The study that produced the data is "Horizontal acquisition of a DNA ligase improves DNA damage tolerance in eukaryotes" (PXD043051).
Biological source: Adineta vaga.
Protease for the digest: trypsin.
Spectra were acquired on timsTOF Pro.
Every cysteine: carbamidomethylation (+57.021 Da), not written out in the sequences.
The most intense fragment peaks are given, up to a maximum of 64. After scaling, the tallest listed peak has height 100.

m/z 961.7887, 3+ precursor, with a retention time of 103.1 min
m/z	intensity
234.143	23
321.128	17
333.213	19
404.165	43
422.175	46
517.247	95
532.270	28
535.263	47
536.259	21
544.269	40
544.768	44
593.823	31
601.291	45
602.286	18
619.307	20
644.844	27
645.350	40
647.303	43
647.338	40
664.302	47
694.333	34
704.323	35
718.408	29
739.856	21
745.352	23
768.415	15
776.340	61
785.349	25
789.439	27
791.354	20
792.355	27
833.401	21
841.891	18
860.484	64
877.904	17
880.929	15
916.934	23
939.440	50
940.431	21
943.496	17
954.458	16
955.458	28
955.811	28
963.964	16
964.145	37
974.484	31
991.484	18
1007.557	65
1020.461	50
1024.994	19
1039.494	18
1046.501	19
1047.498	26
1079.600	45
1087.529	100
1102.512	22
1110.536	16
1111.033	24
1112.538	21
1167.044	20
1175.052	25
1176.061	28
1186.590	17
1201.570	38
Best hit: [Acetyl]-MFTLEQFLQNTTWNPTLEDAGEAGK, very strong, 99%
Formula: C128H191N31O43S
Explained intensity: 45%
Bonds covered: 12 of 24
Annotation:
321.128: b2
404.165: b3-18
422.175: b3
517.247: b4-18
532.270: y6
535.263: b4
544.269: y11^2
544.768: y11^2 M+1
601.291: y12^2
647.303: y7
664.302: b5
694.333: y13^2
776.340: y8
792.355: b6
939.440: b7
963.964: y18-18^2
1046.501: y19^2
1087.529: y11
1110.536: y20^2
1111.033: y20^2 M+1
1175.052: y21^2
1201.570: y12
Probable co-eluting peptide: AKWDIETVDLFELNEAFAAQSVAVSK [z=3] - y2 234.143, y3 333.213, y7 718.408, y9 860.484, b8 943.496, y10 1007.557